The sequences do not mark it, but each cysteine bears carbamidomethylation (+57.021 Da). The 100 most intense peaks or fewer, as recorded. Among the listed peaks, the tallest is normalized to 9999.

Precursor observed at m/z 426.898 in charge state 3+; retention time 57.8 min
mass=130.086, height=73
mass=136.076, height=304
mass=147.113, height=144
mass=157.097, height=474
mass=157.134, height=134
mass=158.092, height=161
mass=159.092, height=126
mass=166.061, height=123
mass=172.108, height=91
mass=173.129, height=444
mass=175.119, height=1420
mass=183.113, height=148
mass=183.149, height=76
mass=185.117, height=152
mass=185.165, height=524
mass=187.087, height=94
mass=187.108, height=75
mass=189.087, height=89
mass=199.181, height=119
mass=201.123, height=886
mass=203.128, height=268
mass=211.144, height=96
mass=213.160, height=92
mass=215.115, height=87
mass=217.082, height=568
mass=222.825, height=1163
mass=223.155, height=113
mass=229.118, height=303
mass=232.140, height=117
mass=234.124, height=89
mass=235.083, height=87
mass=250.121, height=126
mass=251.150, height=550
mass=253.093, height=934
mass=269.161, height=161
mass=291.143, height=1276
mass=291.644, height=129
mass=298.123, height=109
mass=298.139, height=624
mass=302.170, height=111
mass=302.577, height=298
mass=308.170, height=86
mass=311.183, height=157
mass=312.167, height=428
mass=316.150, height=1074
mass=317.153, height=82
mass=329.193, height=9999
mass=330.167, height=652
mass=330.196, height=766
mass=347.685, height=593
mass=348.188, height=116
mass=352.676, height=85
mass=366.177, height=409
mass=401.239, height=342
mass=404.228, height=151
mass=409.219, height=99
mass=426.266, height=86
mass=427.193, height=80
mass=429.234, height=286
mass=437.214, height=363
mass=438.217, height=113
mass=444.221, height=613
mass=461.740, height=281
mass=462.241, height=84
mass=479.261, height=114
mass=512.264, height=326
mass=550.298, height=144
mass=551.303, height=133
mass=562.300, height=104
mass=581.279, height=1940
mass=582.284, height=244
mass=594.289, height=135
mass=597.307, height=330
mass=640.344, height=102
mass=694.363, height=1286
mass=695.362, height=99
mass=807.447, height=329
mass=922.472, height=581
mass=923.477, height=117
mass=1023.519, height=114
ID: GVVTDIIHDPGR, very strong, 99%
Modified residues: none; Elemental formula: C55H91N17O18; Theoretical neutral mass: 1277.6728 Da; Share of listed intensity explained: 81%; Cleavages seen: 10 of 11; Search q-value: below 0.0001; Residues whose order the peaks leave open: G1-V2
Labelled peaks: [(157.10, "b2"), (158.09, "y1-NH3"), (173.13, "internal-VT-CO"), (175.12, "y1"), (183.11, "internal-VT-H2O"), (189.09, "internal-TD-CO"), (201.12, "internal-VT"), (215.12, "y2-NH3"), (217.08, "internal-TD"), (223.16, "internal-IH-CO"), (229.12, "internal-DI"), (232.14, "y2"), (251.15, "internal-IH"), (253.09, "internal-HD"), (291.14, "y5++"), (291.64, "y5++ isotope"), (298.14, "internal-VTD-H2O"), (311.18, "y3-H2O"), (312.17, "y3-NH3"), (316.15, "internal-VTD"), (317.15, "internal-VTD isotope"), (329.19, "y3"), (330.17, "internal-TDI"), (330.20, "y3 isotope"), (347.69, "y6++"), (348.19, "y6++ isotope"), (366.18, "internal-IHD"), (404.23, "y7++"), (429.23, "internal-VTDI"), (444.22, "y4"), (461.74, "y8++"), (462.24, "y8++ isotope"), (479.26, "internal-DIIH"), (512.26, "y9++"), (581.28, "y5"), (582.28, "y5 isotope"), (694.36, "y6"), (695.36, "y6 isotope"), (807.45, "y7"), (922.47, "y8"), (923.48, "y8 isotope"), (1023.52, "y9")]

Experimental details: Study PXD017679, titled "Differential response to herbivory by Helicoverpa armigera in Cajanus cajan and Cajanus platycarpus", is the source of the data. The sample was prepared from Cajanus cajan. Recorded for this sample: material: leaf. Proteins were subjected to digestion with trypsin. Instrument: Q Exactive HF.